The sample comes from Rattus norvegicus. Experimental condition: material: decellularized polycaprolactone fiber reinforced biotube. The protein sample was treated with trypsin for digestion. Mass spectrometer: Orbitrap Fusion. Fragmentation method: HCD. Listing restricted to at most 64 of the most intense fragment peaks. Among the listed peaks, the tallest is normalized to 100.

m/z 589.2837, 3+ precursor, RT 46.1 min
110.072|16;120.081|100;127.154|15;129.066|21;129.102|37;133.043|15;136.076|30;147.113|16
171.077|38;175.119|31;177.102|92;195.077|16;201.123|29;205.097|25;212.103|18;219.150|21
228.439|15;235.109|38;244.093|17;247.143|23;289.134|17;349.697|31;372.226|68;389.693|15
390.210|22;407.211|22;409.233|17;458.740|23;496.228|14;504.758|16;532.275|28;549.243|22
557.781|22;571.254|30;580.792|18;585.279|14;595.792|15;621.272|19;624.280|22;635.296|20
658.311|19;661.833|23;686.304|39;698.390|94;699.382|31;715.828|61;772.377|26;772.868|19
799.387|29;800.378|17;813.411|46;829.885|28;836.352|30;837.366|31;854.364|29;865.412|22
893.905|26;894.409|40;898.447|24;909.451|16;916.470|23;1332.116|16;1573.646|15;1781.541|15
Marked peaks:
m/z 147.113: y1 +K
m/z 372.226: y3 +PQ
m/z 698.390: y6 +PTQ
m/z 349.697: y6²⁺
m/z 813.411: y7 +D
m/z 407.211: y7²⁺
m/z 212.103: b2 +NP
m/z 624.280: b5 +EPW
m/z 854.364: b7 +ET
m/z 129.102: y1-H2O
m/z 195.077: b2-NH3
m/z 836.352: b7-H2O
Peptide candidates:
1. NPEPWETVDPTQPQK | almost certain
Modifications: none
Chemical formula: C78H116N20O27
Theoretical neutral mass: 1764.8319 Da
Share of listed intensity explained: 24%
Backbone bonds with an ion: 7 of 14
Protein: Normal mucosa of esophagus-specific gene 1 protein (Nmes1, Q5RK28)
Protein positions: 47-61
Taxon: Rattus norvegicus
Precursor neutral mass: 1764.829 Da
Stretches of unproven order: N1-P2, E3-W5, E6-T7, P10-Q12, P13-Q14